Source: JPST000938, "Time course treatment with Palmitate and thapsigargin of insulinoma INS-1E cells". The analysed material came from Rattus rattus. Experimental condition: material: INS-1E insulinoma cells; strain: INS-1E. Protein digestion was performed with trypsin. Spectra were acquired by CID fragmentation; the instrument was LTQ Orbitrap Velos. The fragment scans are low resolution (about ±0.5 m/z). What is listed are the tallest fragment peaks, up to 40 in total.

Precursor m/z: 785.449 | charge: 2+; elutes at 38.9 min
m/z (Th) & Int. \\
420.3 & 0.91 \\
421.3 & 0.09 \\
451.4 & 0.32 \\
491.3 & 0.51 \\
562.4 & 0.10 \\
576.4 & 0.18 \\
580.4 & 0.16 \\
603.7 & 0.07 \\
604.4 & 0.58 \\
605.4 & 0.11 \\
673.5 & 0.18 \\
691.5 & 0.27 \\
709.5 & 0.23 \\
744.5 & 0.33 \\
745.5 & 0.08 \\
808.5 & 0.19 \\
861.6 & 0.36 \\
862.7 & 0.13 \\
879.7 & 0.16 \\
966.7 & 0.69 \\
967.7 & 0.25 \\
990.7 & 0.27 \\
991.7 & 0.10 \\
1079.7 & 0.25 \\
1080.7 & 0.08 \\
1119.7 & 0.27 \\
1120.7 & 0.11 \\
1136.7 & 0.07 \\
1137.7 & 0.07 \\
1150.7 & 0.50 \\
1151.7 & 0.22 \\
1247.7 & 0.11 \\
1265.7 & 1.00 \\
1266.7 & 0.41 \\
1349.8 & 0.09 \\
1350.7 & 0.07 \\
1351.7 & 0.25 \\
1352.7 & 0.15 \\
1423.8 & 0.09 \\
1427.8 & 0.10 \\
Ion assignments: 451.4 = y1 | 580.4 = y2 | 709.5 = y3 | 808.5 = y4 | 879.7 = y5 | 966.7 = y6 | 1079.7 = y7 | 1150.7 = y8 | 420.3 = b1 | 491.3 = b2 | 604.4 = b3 | 691.5 = b4 | 861.6 = b6 | 990.7 = b7 | 1119.7 = b8 | 562.4 = y2-H2O | 673.5 = b4-H2O | 744.5 = b5-H2O | 576.4 = a3 | 421.3 = b1 13C | 605.4 = b3 13C | 745.5 = b5-H2O 13C | 862.7 = b6 13C | 967.7 = y6 13C | 991.7 = b7 13C | 1080.7 = y7 13C | 1120.7 = b8 13C | 1151.7 = y8 13C
Candidate peptides:
- [+304.2054]-DAISAVEEK[+304.2054] - secure
Modifications: an iTRAQ 8-plex tag on the N-terminus and an iTRAQ 8-plex tag on K9; Calculated monoisotopic mass: 1568.8871 Da; Intensity explained: 75%; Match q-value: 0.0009; Observed mass: 1568.883 Da; Order not fixed by the main ion series: none